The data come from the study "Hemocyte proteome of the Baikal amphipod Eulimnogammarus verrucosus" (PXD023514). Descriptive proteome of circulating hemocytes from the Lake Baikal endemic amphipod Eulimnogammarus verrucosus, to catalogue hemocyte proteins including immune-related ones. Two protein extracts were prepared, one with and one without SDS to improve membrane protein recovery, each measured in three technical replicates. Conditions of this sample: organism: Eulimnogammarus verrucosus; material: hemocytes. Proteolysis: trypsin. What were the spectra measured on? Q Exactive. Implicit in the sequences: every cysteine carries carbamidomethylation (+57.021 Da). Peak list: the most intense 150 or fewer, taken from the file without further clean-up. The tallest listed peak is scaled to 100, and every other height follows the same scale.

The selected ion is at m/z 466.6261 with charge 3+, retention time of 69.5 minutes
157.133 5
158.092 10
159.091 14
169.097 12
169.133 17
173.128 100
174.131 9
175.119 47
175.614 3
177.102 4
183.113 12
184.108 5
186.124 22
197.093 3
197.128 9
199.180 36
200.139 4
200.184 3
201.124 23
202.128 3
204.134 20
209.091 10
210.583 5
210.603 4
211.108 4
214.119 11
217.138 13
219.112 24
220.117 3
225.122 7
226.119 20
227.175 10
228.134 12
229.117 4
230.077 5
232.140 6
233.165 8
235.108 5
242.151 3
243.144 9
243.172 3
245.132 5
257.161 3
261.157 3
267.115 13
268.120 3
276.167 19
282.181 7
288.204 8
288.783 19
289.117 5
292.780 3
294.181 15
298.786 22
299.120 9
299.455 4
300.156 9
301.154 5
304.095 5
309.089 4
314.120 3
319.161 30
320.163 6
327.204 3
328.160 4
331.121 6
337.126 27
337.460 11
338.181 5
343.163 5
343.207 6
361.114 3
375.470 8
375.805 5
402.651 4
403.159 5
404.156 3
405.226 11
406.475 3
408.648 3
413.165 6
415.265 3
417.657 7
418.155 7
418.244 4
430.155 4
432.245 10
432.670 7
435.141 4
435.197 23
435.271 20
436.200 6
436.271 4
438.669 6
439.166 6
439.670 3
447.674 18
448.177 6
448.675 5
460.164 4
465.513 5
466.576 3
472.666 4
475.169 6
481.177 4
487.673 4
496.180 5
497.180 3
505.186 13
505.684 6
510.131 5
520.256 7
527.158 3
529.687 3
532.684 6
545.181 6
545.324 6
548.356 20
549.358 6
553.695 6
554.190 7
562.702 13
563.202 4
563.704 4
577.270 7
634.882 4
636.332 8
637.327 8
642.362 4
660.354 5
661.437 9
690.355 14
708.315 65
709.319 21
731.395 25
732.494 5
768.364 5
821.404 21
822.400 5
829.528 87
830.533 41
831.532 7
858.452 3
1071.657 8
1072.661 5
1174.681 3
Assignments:
y(7)	829.528
y(1)	175.119
y(7) isotope	830.533
y(3)	435.271
y(4)	548.356
b(5)-H2O^2+	276.167
b(2)	228.134
y(1)-NH3	158.092
y(5)	661.437
y(9)	1071.657
y(2)	288.204
y(7) 2nd isotope	831.532
internal PAI	282.181
y(4) isotope	549.358
y(9) isotope	1072.661
y(3) isotope	436.271
a(2)	200.139
y(3)-NH3	418.244
b(2)-NH3	211.108
internal NVN	328.160
b(3)	327.204
y(7)^2+	415.265
Peptide: INVNKPAIIFIR
Posterior probability: 99%
Modified residues: none
Elemental formula: C66H112N18O15
Precursor error: +0.7 ppm
Explained intensity: 22%
Bond coverage: 8 of 11
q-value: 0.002
Precursor neutral mass: 1396.856 Da